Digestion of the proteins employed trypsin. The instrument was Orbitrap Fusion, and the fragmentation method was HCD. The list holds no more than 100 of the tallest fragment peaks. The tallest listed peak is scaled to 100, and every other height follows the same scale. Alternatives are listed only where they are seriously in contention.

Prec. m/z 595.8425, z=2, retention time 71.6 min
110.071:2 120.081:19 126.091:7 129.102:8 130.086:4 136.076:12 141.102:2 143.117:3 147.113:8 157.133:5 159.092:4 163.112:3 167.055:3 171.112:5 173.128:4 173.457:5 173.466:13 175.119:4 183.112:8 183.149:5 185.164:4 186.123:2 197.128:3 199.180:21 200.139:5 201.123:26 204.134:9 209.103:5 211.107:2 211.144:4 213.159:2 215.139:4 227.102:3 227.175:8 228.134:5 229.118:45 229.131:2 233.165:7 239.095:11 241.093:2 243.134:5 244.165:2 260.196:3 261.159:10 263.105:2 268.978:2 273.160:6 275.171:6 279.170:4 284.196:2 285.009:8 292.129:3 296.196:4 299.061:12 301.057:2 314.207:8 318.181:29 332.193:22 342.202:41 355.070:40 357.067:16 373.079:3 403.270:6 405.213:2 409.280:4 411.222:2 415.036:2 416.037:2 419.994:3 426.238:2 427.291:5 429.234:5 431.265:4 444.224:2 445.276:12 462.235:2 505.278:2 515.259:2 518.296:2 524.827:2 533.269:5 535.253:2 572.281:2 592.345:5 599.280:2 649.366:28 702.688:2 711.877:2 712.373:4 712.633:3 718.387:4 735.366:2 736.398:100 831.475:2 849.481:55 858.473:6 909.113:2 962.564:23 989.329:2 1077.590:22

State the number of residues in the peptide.
Its length is 12 residues.

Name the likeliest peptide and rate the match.
IDIISGFLGAGK 0.99

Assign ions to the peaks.
mz,ion
120.081,imm(F)
129.102,y1-H2O+
130.086,y1-NH3+
143.117,int. LG-CO
147.113,y1+
171.112,int. LG
186.123,y2-H2O+
199.180,int. II-CO
201.123,a2+
204.134,y2+
211.107,b2-H2O+
227.175,int. II
229.118,b2+
233.165,int. FL-CO
261.159,int. FL
275.171,y3+
292.129,int. SGF
314.207,a3+
318.181,int. GFL
332.193,y4+
342.202,b3+
405.213,int. ISGF
429.234,int. DIIS
445.276,y5+
592.345,y6+
649.366,y7+
718.387,y8-H2O+
736.398,y8+
831.475,y9-H2O+
849.481,y9+
962.564,y10+
1077.590,y11+